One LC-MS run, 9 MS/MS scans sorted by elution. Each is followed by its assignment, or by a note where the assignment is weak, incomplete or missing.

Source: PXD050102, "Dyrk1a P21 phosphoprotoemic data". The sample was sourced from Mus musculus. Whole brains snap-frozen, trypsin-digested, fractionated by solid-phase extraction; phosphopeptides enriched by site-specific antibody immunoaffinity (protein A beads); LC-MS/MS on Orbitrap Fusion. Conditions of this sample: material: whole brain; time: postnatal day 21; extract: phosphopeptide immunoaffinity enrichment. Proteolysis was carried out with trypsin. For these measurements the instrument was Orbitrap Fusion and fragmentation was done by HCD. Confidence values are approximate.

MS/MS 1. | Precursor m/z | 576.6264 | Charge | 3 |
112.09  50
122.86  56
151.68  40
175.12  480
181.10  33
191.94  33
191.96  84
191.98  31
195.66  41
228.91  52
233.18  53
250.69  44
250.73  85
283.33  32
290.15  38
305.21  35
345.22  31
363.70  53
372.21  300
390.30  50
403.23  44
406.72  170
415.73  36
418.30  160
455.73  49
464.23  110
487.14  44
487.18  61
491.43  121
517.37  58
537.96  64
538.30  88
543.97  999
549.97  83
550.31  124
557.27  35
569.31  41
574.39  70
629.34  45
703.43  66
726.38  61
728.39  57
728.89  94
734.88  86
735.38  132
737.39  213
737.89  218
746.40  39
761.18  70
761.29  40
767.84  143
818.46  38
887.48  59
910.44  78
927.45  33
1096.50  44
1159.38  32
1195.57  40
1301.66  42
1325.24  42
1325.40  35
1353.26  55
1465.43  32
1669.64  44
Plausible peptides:
1. [TMTpro]-IVGEDS[Phospho]PSRLDR [99%]
Modifications: a TMTpro tag on the N-terminus and phosphorylation on S6
Theoretical neutral mass: 1726.8576 Da
Precursor mass error: -0.1 ppm
Cleavages seen: 9 of 11
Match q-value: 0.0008
Order taken from the database: P7-R9
Fragment matches:
112.09  50 = R-NH3 immonium
122.86  56 = ?
151.68  40 = ?
175.12  480 = y1
181.10  33 = ?
191.94  33 = ?
191.96  84 = ?
191.98  31 = ?
195.66  41 = ?
228.91  52 = ?
233.18  53 = ?
250.69  44 = ?
250.73  85 = ?
283.33  32 = ?
290.15  38 = y2
305.21  35 = tag ion
345.22  31 = ?
363.70  53 = y6-NH3(2+)
372.21  300 = y6(2+)
390.30  50 = a1
403.23  44 = y3
406.72  170 = y7-H3PO4(2+)
415.73  36 = ?
418.30  160 = b1
455.73  49 = ?
464.23  110 = y8-H3PO4(2+)
487.14  44 = ?
487.18  61 = ?
491.43  121 = ?
517.37  58 = b2
537.96  64 = ?
538.30  88 = ?
543.97  999 = parent-H3PO4(3+)
549.97  83 = ?
550.31  124 = ?
557.27  35 = y10-H3PO4(2+)
569.31  41 = int PSRLD
574.39  70 = b3
629.34  45 = y5-NH3
703.43  66 = b4
726.38  61 = ?
728.39  57 = b11-H3PO4(2+)
728.89  94 = b11-H3PO4(2+) 13C
734.88  86 = ?
735.38  132 = ?
737.39  213 = ?
737.89  218 = ?
746.40  39 = ?
761.18  70 = ?
761.29  40 = ?
767.84  143 = ?
818.46  38 = b5
887.48  59 = b6-H3PO4
910.44  78 = ?
927.45  33 = ?
1096.50  44 = ?
1159.38  32 = ?
1195.57  40 = ?
1301.66  42 = ?
1325.24  42 = ?
1325.40  35 = ?
1353.26  55 = ?
1465.43  32 = ?
1669.64  44 = ?

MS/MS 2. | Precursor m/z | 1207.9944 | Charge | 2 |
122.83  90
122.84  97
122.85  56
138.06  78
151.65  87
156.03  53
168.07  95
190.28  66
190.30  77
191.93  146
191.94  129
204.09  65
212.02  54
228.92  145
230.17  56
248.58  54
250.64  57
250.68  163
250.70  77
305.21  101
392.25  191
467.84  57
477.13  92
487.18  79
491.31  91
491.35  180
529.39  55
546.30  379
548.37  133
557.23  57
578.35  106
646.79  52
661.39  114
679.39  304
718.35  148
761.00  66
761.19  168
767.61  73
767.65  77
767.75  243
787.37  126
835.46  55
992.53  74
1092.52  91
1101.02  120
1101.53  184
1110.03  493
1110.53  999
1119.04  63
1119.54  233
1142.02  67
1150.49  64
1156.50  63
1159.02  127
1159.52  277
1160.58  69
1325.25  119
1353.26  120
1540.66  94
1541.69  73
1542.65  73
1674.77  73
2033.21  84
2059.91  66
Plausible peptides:
1. [TMTpro]-SVSTPSEAGS[Phospho]QDS[Phospho]GDGAVGSR [75%]
2. [TMTpro]-SVSTPS[Phospho]EAGSQDS[Phospho]GDGAVGSR [15%]
Fragment matches (first sequence):
122.83  90 = ?
122.84  97 = ?
122.85  56 = ?
138.06  78 = ?
151.65  87 = ?
156.03  53 = ?
168.07  95 = ?
190.28  66 = ?
190.30  77 = ?
191.93  146 = ?
191.94  129 = ?
204.09  65 = ?
212.02  54 = ?
228.92  145 = ?
230.17  56 = ?
248.58  54 = ?
250.64  57 = ?
250.68  163 = ?
250.70  77 = ?
305.21  101 = tag ion
392.25  191 = b1
467.84  57 = ?
477.13  92 = ?
487.18  79 = ?
491.31  91 = b2
491.35  180 = ?
529.39  55 = ?
546.30  379 = y6
548.37  133 = ?
557.23  57 = ?
578.35  106 = b3
646.79  52 = ?
661.39  114 = b4-H2O
679.39  304 = b4
718.35  148 = y8
761.00  66 = ?
761.19  168 = ?
767.61  73 = ?
767.65  77 = ?
767.75  243 = ?
787.37  126 = y9-H3PO4
835.46  55 = ?
992.53  74 = b7
1092.52  91 = ?
1101.02  120 = ?
1101.53  184 = ?
1110.03  493 = ?
1110.53  999 = ?
1119.04  63 = ?
1119.54  233 = ?
1142.02  67 = ?
1150.49  64 = ?
1156.50  63 = ?
1159.02  127 = parent-H3PO4(2+)
1159.52  277 = parent-H3PO4(2+) 13C
1160.58  69 = ?
1325.25  119 = ?
1353.26  120 = ?
1540.66  94 = ?
1541.69  73 = ?
1542.65  73 = ?
1674.77  73 = ?
2033.21  84 = ?
2059.91  66 = ?

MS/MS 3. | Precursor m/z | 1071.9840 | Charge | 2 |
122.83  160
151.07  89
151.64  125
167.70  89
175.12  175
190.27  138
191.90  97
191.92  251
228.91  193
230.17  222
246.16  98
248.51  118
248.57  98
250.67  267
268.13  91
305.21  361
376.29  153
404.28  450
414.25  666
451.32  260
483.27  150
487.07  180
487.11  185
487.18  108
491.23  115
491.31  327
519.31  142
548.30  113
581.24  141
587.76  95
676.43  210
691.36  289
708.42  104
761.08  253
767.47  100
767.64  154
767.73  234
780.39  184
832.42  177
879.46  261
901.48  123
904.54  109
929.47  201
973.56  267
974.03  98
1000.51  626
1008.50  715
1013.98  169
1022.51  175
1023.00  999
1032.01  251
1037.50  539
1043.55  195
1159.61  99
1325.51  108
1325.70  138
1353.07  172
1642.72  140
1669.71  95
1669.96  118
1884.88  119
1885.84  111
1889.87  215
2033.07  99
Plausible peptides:
1. [TMTpro]-VSC[Carbamidomethyl]EVEPPGTSDS[Phospho]PAAR [99%]
Modifications: a TMTpro tag on the N-terminus, carbamidomethylation on C3 and phosphorylation on S13
Theoretical neutral mass: 2141.9625 Da
Precursor mass error: -4.2 ppm
Cleavages seen: 8 of 16
Order taken from the database: S2-E4, P7-D12, P14-A15
Fragment matches:
122.83  160 = ?
151.07  89 = ?
151.64  125 = ?
167.70  89 = ?
175.12  175 = y1
190.27  138 = ?
191.90  97 = ?
191.92  251 = ?
228.91  193 = ?
230.17  222 = ?
246.16  98 = y2
248.51  118 = ?
248.57  98 = ?
250.67  267 = ?
268.13  91 = ?
305.21  361 = tag ion
376.29  153 = a1
404.28  450 = b1
414.25  666 = y4
451.32  260 = ?
483.27  150 = y5-H3PO4
487.07  180 = ?
487.11  185 = ?
487.18  108 = ?
491.23  115 = ?
491.31  327 = ?
519.31  142 = ?
548.30  113 = ?
581.24  141 = y5
587.76  95 = ?
676.43  210 = ?
691.36  289 = ?
708.42  104 = ?
761.08  253 = ?
767.47  100 = ?
767.64  154 = ?
767.73  234 = ?
780.39  184 = b4
832.42  177 = ?
879.46  261 = b5
901.48  123 = ?
904.54  109 = ?
929.47  201 = ?
973.56  267 = ?
974.03  98 = ?
1000.51  626 = ?
1008.50  715 = b6
1013.98  169 = ?
1022.51  175 = ?
1023.00  999 = parent-H3PO4(2+)
1032.01  251 = ?
1037.50  539 = y11-H3PO4
1043.55  195 = ?
1159.61  99 = ?
1325.51  108 = ?
1325.70  138 = ?
1353.07  172 = ?
1642.72  140 = ?
1669.71  95 = ?
1669.96  118 = ?
1884.88  119 = ?
1885.84  111 = ?
1889.87  215 = ?
2033.07  99 = ?

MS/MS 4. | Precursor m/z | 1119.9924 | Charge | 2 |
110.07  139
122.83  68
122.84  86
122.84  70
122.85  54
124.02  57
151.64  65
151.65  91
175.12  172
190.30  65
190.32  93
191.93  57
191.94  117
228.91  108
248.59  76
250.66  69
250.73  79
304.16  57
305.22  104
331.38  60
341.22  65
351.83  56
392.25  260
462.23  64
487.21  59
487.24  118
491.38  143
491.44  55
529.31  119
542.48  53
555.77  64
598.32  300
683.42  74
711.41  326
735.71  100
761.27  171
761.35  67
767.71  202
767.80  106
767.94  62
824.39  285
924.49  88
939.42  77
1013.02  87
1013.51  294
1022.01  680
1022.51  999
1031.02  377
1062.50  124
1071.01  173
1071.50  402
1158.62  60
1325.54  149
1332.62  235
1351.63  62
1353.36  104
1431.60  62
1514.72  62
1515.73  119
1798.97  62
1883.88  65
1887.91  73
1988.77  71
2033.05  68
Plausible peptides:
1. [TMTpro]-SHS[Phospho]LPNS[Phospho]LDYAQASER [99%]
Modifications: a TMTpro tag on the N-terminus, phosphorylation on S3 and phosphorylation on S7
Theoretical neutral mass: 2237.9680 Da
Precursor mass error: +1.0 ppm
Cleavages seen: 7 of 15
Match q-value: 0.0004
Order taken from the database: S3-L8, Y10-Q12, A13-S14
Fragment matches:
110.07  139 = H immonium
122.83  68 = ?
122.84  86 = ?
122.84  70 = ?
122.85  54 = ?
124.02  57 = ?
151.64  65 = ?
151.65  91 = ?
175.12  172 = y1
190.30  65 = ?
190.32  93 = ?
191.93  57 = ?
191.94  117 = ?
228.91  108 = ?
248.59  76 = ?
250.66  69 = ?
250.73  79 = ?
304.16  57 = y2
305.22  104 = tag ion
331.38  60 = ?
341.22  65 = ?
351.83  56 = ?
392.25  260 = b1
462.23  64 = y4
487.21  59 = ?
487.24  118 = ?
491.38  143 = ?
491.44  55 = ?
529.31  119 = b2
542.48  53 = ?
555.77  64 = ?
598.32  300 = b3-H3PO4
683.42  74 = ?
711.41  326 = b4-H3PO4
735.71  100 = ?
761.27  171 = ?
761.35  67 = ?
767.71  202 = ?
767.80  106 = ?
767.94  62 = ?
824.39  285 = y7
924.49  88 = ?
939.42  77 = y8
1013.02  87 = ?
1013.51  294 = ?
1022.01  680 = ?
1022.51  999 = ?
1031.02  377 = ?
1062.50  124 = ?
1071.01  173 = parent-H3PO4(2+)
1071.50  402 = parent-H3PO4(2+) 13C
1158.62  60 = ?
1325.54  149 = ?
1332.62  235 = y12-H3PO4
1351.63  62 = ?
1353.36  104 = ?
1431.60  62 = ?
1514.72  62 = ?
1515.73  119 = ?
1798.97  62 = ?
1883.88  65 = ?
1887.91  73 = ?
1988.77  71 = ?
2033.05  68 = ?

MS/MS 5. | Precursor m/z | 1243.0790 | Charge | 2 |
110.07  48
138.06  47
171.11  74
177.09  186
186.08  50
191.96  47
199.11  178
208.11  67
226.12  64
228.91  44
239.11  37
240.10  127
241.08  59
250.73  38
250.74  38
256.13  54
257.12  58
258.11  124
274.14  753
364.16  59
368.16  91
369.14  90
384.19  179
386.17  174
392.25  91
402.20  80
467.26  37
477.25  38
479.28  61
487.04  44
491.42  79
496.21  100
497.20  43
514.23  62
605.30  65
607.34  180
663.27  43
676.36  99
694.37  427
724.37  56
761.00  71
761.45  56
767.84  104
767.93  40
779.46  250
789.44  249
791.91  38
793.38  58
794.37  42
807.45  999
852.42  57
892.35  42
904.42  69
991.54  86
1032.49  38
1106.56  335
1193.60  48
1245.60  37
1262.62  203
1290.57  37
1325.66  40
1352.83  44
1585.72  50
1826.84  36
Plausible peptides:
1. [TMTpro]-SSQSLPSDSS[Phospho]PQLQQEQPTG [98%]
Modifications: a TMTpro tag on the N-terminus and phosphorylation on S10
Theoretical neutral mass: 2484.1342 Da
Precursor mass error: +3.7 ppm
Cleavages seen: 13 of 19
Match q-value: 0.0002
Order taken from the database: P6-S7, S10-Q12, L13-Q14, Q15-E16, T19-G20
Fragment matches:
110.07  48 = ?
138.06  47 = ?
171.11  74 = int PT-CO
177.09  186 = y2
186.08  50 = ?
191.96  47 = ?
199.11  178 = int PT
208.11  67 = ?
226.12  64 = int PQ
228.91  44 = ?
239.11  37 = ?
240.10  127 = int QE-H2O
241.08  59 = ?
250.73  38 = ?
250.74  38 = ?
256.13  54 = y3-H2O
257.12  58 = int QQ
258.11  124 = int QE
274.14  753 = y3
364.16  59 = ?
368.16  91 = int QQE-H2O
369.14  90 = ?
384.19  179 = y4-H2O
386.17  174 = int QQE
392.25  91 = b1
402.20  80 = y4
467.26  37 = int PQLQ
477.25  38 = ?
479.28  61 = b2
487.04  44 = ?
491.42  79 = ?
496.21  100 = ?
497.20  43 = ?
514.23  62 = int QQEQ
605.30  65 = ?
607.34  180 = b3
663.27  43 = ?
676.36  99 = b4-H2O
694.37  427 = b4
724.37  56 = int PQLQQE
761.00  71 = ?
761.45  56 = ?
767.84  104 = ?
767.93  40 = ?
779.46  250 = a5
789.44  249 = b5-H2O
791.91  38 = ?
793.38  58 = ?
794.37  42 = ?
807.45  999 = b5
852.42  57 = ?
892.35  42 = ?
904.42  69 = ?
991.54  86 = b7
1032.49  38 = ?
1106.56  335 = b8
1193.60  48 = b9
1245.60  37 = ?
1262.62  203 = b10-H3PO4
1290.57  37 = ?
1325.66  40 = ?
1352.83  44 = ?
1585.72  50 = b12
1826.84  36 = b14

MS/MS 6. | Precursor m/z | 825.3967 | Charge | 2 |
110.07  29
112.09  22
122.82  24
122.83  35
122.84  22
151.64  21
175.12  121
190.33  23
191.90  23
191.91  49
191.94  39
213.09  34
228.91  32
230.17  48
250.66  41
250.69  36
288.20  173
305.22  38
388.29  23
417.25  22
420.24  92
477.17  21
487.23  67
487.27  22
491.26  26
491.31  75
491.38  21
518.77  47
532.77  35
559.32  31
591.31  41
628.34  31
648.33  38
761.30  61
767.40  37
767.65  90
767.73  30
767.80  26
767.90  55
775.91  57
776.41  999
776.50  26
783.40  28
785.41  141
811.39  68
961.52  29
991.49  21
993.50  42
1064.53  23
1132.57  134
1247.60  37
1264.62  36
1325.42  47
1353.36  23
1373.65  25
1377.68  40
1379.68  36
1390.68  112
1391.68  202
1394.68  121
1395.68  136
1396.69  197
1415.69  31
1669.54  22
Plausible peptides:
1. [TMTpro]-DGNGYIS[Phospho]AAELR [99%]
Modifications: a TMTpro tag on the N-terminus and phosphorylation on S7
Theoretical neutral mass: 1648.7783 Da
Precursor mass error: +0.4 ppm
Cleavages seen: 8 of 11
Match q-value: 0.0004
Order taken from the database: G2-N3, I6-S7
Fragment matches:
110.07  29 = ?
112.09  22 = R-NH3 immonium
122.82  24 = ?
122.83  35 = ?
122.84  22 = ?
151.64  21 = ?
175.12  121 = y1
190.33  23 = ?
191.90  23 = ?
191.91  49 = ?
191.94  39 = ?
213.09  34 = ?
228.91  32 = ?
230.17  48 = ?
250.66  41 = ?
250.69  36 = ?
288.20  173 = y2
305.22  38 = tag ion
388.29  23 = ?
417.25  22 = y3
420.24  92 = b1
477.17  21 = ?
487.23  67 = ?
487.27  22 = ?
491.26  26 = ?
491.31  75 = ?
491.38  21 = ?
518.77  47 = ?
532.77  35 = ?
559.32  31 = y5
591.31  41 = b3
628.34  31 = y6-H3PO4
648.33  38 = b4
761.30  61 = ?
767.40  37 = ?
767.65  90 = ?
767.73  30 = ?
767.80  26 = ?
767.90  55 = ?
775.91  57 = ?
776.41  999 = parent-H3PO4(2+)
776.50  26 = ?
783.40  28 = a5
785.41  141 = ?
811.39  68 = b5
961.52  29 = y9-H3PO4
991.49  21 = ?
993.50  42 = b7-H3PO4
1064.53  23 = b8-H3PO4
1132.57  134 = y11-H3PO4
1247.60  37 = ?
1264.62  36 = b10-H3PO4
1325.42  47 = ?
1353.36  23 = ?
1373.65  25 = ?
1377.68  40 = b11-H3PO4
1379.68  36 = ?
1390.68  112 = ?
1391.68  202 = ?
1394.68  121 = ?
1395.68  136 = ?
1396.69  197 = ?
1415.69  31 = ?
1669.54  22 = ?

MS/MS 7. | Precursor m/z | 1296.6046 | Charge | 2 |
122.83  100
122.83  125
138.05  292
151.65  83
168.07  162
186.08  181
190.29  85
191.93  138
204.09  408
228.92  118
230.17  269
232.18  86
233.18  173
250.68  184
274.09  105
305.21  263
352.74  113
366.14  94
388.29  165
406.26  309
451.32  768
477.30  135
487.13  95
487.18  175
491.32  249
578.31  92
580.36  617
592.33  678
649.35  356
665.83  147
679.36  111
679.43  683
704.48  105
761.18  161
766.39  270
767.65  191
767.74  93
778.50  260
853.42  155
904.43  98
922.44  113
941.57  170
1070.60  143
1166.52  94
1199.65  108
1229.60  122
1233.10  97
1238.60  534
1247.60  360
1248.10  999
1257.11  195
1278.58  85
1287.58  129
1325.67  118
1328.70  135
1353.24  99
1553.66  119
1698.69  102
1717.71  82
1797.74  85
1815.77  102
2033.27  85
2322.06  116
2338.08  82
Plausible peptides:
1. [TMTpro]-TADSSSS[Phospho]EDEEEYVVEK[TMTpro] [85%]
Modifications: a TMTpro tag on the N-terminus, phosphorylation on S7 and a TMTpro tag on K17
Theoretical neutral mass: 2591.1661 Da
Precursor mass error: +11.0 ppm
Cleavages seen: 14 of 16
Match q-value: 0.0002
Order taken from the database: S7-D9
Fragment matches:
122.83  100 = ?
122.83  125 = ?
138.05  292 = ?
151.65  83 = ?
168.07  162 = ?
186.08  181 = ?
190.29  85 = ?
191.93  138 = ?
204.09  408 = ?
228.92  118 = ?
230.17  269 = ?
232.18  86 = ?
233.18  173 = ?
250.68  184 = ?
274.09  105 = ?
305.21  263 = tag ion
352.74  113 = ?
366.14  94 = ?
388.29  165 = ?
406.26  309 = b1
451.32  768 = y1
477.30  135 = b2
487.13  95 = ?
487.18  175 = ?
491.32  249 = ?
578.31  92 = ?
580.36  617 = y2
592.33  678 = b3
649.35  356 = ?
665.83  147 = ?
679.36  111 = b4
679.43  683 = y3
704.48  105 = ?
761.18  161 = ?
766.39  270 = b5
767.65  191 = ?
767.74  93 = ?
778.50  260 = y4
853.42  155 = b6
904.43  98 = ?
922.44  113 = b7-H3PO4
941.57  170 = y5
1070.60  143 = y6
1166.52  94 = b9-H3PO4
1199.65  108 = y7
1229.60  122 = ?
1233.10  97 = ?
1238.60  534 = ?
1247.60  360 = parent-H3PO4(2+)
1248.10  999 = parent-H3PO4(2+) 13C
1257.11  195 = ?
1278.58  85 = ?
1287.58  129 = parent-H2O(2+)
1325.67  118 = ?
1328.70  135 = y8
1353.24  99 = ?
1553.66  119 = b12-H3PO4
1698.69  102 = ?
1717.71  82 = ?
1797.74  85 = ?
1815.77  102 = b14-H3PO4
2033.27  85 = ?
2322.06  116 = ?
2338.08  82 = ?

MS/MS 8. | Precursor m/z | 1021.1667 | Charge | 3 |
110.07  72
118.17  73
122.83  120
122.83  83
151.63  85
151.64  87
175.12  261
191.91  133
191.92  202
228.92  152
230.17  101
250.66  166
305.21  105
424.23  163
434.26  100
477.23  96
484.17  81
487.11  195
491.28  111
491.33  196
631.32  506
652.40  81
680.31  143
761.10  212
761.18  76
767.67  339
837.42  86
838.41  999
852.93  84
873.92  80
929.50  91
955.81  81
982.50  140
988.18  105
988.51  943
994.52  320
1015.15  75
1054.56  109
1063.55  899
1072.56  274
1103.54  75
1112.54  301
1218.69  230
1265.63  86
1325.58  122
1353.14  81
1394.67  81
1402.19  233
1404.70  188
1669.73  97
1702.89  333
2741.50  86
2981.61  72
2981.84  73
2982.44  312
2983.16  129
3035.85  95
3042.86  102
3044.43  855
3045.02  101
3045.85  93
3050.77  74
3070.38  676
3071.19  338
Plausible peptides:
1. [TMTpro]-ETTSDPSRT[Phospho]PEEEPLNLEGLVAHR [85%]
Modifications: a TMTpro tag on the N-terminus and phosphorylation on T9
Theoretical neutral mass: 3060.4726 Da
Precursor mass error: +1.9 ppm
Cleavages seen: 6 of 23
Order taken from the database: T2-D5, P6-T9, P10-E13, P14-E18, G19-H23
Fragment matches:
110.07  72 = H immonium
118.17  73 = ?
122.83  120 = ?
122.83  83 = ?
151.63  85 = ?
151.64  87 = ?
175.12  261 = y1
191.91  133 = ?
191.92  202 = ?
228.92  152 = ?
230.17  101 = ?
250.66  166 = ?
305.21  105 = tag ion
424.23  163 = ?
434.26  100 = b1
477.23  96 = ?
484.17  81 = ?
487.11  195 = ?
491.28  111 = ?
491.33  196 = ?
631.32  506 = b9-H3PO4(2+)
652.40  81 = y6
680.31  143 = b9(2+)
761.10  212 = ?
761.18  76 = ?
767.67  339 = ?
837.42  86 = ?
838.41  999 = b5
852.93  84 = ?
873.92  80 = ?
929.50  91 = ?
955.81  81 = ?
982.50  140 = ?
988.18  105 = ?
988.51  943 = parent-H3PO4(3+)
994.52  320 = ?
1015.15  75 = parent-H2O(3+)
1054.56  109 = ?
1063.55  899 = y19-H3PO4(2+)
1072.56  274 = ?
1103.54  75 = y19-H2O(2+)
1112.54  301 = y19(2+)
1218.69  230 = y11
1265.63  86 = y23-H3PO4(2+)
1325.58  122 = ?
1353.14  81 = ?
1394.67  81 = ?
1402.19  233 = ?
1404.70  188 = ?
1669.73  97 = ?
1702.89  333 = y15
2741.50  86 = ?
2981.61  72 = ?
2981.84  73 = ?
2982.44  312 = ?
2983.16  129 = ?
3035.85  95 = ?
3042.86  102 = ?
3044.43  855 = ?
3045.02  101 = ?
3045.85  93 = ?
3050.77  74 = ?
3070.38  676 = ?
3071.19  338 = ?

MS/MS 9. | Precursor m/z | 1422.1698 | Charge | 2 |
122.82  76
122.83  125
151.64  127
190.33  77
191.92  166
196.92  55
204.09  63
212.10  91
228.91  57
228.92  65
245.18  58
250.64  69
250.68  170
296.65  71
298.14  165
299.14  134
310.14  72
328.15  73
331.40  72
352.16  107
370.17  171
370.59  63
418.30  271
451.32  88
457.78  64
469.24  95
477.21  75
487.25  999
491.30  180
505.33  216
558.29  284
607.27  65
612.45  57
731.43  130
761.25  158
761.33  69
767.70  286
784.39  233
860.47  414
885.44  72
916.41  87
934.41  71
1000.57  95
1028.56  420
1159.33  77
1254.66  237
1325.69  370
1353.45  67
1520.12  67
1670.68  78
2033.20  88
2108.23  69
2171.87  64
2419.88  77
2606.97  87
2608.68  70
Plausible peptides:
1. [TMTpro]-LSPEEPAPEAPET[Phospho]PETPEAPGGSAV [85%]
Modifications: a TMTpro tag on the N-terminus and phosphorylation on T13
Theoretical neutral mass: 2842.3122 Da
Precursor mass error: +4.5 ppm
Cleavages seen: 11 of 24
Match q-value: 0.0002
Order taken from the database: P3-E4, P6-A7, P8-E9, P11-E15, P17-E18, P20-V25
Fragment matches:
122.82  76 = ?
122.83  125 = ?
151.64  127 = ?
190.33  77 = ?
191.92  166 = ?
196.92  55 = ?
204.09  63 = ?
212.10  91 = int PGG
228.91  57 = ?
228.92  65 = ?
245.18  58 = ?
250.64  69 = ?
250.68  170 = ?
296.65  71 = ?
298.14  165 = int EPA
299.14  134 = int PGGS
310.14  72 = int PET-H2O
328.15  73 = int PET
331.40  72 = ?
352.16  107 = ?
370.17  171 = int PGGSA
370.59  63 = ?
418.30  271 = b1
451.32  88 = ?
457.78  64 = ?
469.24  95 = y6-H2O
477.21  75 = ?
487.25  999 = y6
491.30  180 = ?
505.33  216 = b2
558.29  284 = y7
607.27  65 = ?
612.45  57 = ?
731.43  130 = b4
761.25  158 = ?
761.33  69 = ?
767.70  286 = ?
784.39  233 = y9
860.47  414 = b5
885.44  72 = y10
916.41  87 = ?
934.41  71 = ?
1000.57  95 = a7
1028.56  420 = b7
1159.33  77 = ?
1254.66  237 = b9
1325.69  370 = b10
1353.45  67 = ?
1520.12  67 = ?
1670.68  78 = ?
2033.20  88 = ?
2108.23  69 = ?
2171.87  64 = ?
2419.88  77 = ?
2606.97  87 = ?
2608.68  70 = ?